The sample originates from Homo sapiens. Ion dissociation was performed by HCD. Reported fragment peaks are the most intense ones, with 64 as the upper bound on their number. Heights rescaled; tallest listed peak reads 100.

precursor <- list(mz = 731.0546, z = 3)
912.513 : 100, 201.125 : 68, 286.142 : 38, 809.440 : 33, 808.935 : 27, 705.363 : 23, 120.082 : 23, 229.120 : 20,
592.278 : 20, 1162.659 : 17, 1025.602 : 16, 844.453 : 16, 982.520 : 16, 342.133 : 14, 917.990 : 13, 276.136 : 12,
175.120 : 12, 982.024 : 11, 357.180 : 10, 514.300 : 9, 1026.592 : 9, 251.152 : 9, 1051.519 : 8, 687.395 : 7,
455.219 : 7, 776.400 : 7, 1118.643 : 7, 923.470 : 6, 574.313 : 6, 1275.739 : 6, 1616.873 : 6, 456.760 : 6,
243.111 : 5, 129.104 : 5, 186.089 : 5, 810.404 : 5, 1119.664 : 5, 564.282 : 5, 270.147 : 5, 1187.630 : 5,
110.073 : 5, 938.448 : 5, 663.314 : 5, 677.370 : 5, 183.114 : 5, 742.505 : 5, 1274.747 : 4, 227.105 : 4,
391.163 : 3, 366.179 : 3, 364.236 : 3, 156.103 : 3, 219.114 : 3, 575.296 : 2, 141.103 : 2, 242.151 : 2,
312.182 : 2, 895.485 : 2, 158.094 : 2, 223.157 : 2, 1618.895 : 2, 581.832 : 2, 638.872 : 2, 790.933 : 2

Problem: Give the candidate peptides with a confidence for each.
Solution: DIGAFAPEDIHIPQIYVHR (prob. 99%)

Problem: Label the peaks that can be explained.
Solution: 175.120 (y1), 312.182 (y2), 574.313 (y4), 687.395 (y5), 912.513 (y7), 456.760 (y7 2+), 1025.602 (y8), 1162.659 (y9), 581.832 (y9 2+), 1275.739 (y10), 1616.873 (y13), 808.935 (y13 2+), 844.453 (y14 2+), 917.990 (y15 2+), 982.024 (y17 2+), 229.120 (b2), 286.142 (b3), 357.180 (b4), 158.094 (y1-NH3), 895.485 (y7-NH3), 201.125 (a2), 219.114 (int AF), 223.157 (int IH-CO), 227.105 (int PE), 242.151 (int QI), 251.152 (int IH), 276.136 (int GAF), 342.133 (int PED), 364.236 (int IHI), 366.179 (int DIH), 455.219 (int PEDI), 592.278 (int PEDIH), 705.363 (int PEDIHI), 110.073 (immonium H), 120.082 (immonium F), 809.440 (y13 2+ isotope), 982.520 (y17 2+ isotope)

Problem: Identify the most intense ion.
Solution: m/z 912.513 is identified as y7, representing the last 7 residues (PQIYVHR), charge 1+.

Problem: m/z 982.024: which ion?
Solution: m/z 982.024 is labelled y17 2+, which refers to the last 17 residues (GAFAPEDIHIPQIYVHR), charge 2+.

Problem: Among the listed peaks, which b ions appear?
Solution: b2, b3 and b4.